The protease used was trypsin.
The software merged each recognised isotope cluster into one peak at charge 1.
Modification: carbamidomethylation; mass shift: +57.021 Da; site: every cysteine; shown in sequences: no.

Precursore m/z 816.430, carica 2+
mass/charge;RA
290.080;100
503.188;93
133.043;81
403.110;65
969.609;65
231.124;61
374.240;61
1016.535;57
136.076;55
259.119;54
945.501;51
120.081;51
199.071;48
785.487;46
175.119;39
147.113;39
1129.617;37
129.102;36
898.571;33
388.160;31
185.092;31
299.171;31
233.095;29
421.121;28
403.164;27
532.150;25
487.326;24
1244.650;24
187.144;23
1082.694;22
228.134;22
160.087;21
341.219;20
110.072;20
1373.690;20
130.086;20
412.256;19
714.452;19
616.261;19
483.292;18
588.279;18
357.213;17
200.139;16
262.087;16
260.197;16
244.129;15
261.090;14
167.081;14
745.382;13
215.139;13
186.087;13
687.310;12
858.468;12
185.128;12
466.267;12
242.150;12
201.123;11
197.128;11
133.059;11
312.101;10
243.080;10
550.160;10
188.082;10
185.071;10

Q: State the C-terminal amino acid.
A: K, lysine.

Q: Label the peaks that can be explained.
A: 147.113 (y1 +K), 260.197 (y2 +L), 374.240 (y3 +N), 487.326 (y4 +I), 714.452 (y6 +NL), 785.487 (y7 +A), 898.571 (y8 +L), 969.609 (y9 +A), 1082.694 (y10 +I), 261.090 (b2 +EM), 421.121 (b3 +C), 550.160 (b4 +E), 129.102 (y1-18), 130.086 (y1-17), 357.213 (y3-17), 243.080 (b2-18), 403.110 (b3-18), 532.150 (b4-18), 233.095 (a2), 299.171 (int. LAN), 341.219 (int. NLI), 403.164 (int. CEI), 412.256 (int. LANL), 133.043 (immonium C(cam))

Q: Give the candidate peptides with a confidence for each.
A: EMCEIALANLINLK
Confidence in the match: 0.99

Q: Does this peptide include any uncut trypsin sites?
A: Missed sites: 0.

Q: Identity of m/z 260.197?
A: Assignment for m/z 260.197: y2, i.e. the last 2 residues (LK), charge 1+.

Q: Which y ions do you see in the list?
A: y1, y2, y3, y4, y6, y7, y8, y9 and y10.